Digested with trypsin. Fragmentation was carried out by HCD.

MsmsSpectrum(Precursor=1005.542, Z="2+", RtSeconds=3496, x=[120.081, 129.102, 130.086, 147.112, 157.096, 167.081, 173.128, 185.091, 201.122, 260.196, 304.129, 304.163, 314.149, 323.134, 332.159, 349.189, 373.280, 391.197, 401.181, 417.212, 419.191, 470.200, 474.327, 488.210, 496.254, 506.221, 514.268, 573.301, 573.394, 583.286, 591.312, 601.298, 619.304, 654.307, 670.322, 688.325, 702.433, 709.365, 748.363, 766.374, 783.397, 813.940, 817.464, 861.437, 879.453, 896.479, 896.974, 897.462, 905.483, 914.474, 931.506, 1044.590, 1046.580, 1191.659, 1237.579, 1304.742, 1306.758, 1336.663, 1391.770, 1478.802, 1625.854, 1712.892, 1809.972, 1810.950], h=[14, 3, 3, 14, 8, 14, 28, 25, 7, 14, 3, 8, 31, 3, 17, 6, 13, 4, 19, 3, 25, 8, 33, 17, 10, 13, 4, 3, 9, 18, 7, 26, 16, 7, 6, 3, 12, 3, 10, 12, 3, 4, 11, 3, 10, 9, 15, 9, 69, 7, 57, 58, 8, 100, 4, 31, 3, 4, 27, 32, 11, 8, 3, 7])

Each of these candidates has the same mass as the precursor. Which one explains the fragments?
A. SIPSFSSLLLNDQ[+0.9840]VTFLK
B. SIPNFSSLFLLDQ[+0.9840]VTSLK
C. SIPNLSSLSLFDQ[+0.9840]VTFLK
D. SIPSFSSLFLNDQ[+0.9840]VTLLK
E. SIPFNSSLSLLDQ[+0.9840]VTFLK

Candidate D. b and y ions matched: 12 for A, 6 for B, 6 for C, 18 for D and 6 for E.

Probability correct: 0.99
Marked peaks:
ion	m/z
y1	147.112
y2	260.196
y3	373.280
y4	474.327
y5	573.394
y6	702.433
y7	817.464
y8	931.506
y9	1044.590
y10	1191.659
y11	1304.742
y12	1391.770
y13	1478.802
y15	1712.892
y16	1809.972
y16^2	905.483
b2	201.122
b6	619.304
y1-H2O	129.102
y1-NH3	130.086
y8-NH3	914.474
y16-H2O^2	896.479
y16-NH3^2	896.974
b5-H2O	514.268
b6-H2O	601.298
b7-H2O	688.325
a2	173.128
a6	591.312
internal-PS-CO	157.096
internal-PS-H2O	167.081
internal-PS	185.091
internal-PSF-H2O	314.149
internal-PSF	332.159
internal-PSFS	419.191
internal-PSFSS	506.221
F immonium	120.081